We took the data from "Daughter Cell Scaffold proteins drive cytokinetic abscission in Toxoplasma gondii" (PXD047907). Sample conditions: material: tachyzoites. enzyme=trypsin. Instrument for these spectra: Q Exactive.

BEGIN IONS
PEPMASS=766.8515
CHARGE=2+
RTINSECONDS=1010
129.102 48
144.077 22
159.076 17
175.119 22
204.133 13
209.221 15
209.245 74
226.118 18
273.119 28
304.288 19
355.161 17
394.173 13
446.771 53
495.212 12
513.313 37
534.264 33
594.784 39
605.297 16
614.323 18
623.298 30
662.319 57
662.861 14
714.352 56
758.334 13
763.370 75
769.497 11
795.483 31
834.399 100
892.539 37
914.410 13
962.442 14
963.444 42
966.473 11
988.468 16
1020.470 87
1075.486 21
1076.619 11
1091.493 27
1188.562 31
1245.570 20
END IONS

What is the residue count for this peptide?
It contains 18 residues.

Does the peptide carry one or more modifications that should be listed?
No.

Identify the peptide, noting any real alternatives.
#1 ASEGPAGEATGAGGASSR	99%

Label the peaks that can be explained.
159.076 is b2, 175.119 is y1, 226.118 is int GPA, 273.119 is int GGAS, 355.161 is int EGPA, 495.212 is b6-18, 534.264 is y6, 594.784 is y14^2, 605.297 is y7, 623.298 is y15^2, 662.319 is y8, 758.334 is prec-17^2, 763.370 is y9, 834.399 is y10, 963.444 is y11, 1020.470 is y12, 1091.493 is y13, 1188.562 is y14, 1245.570 is y15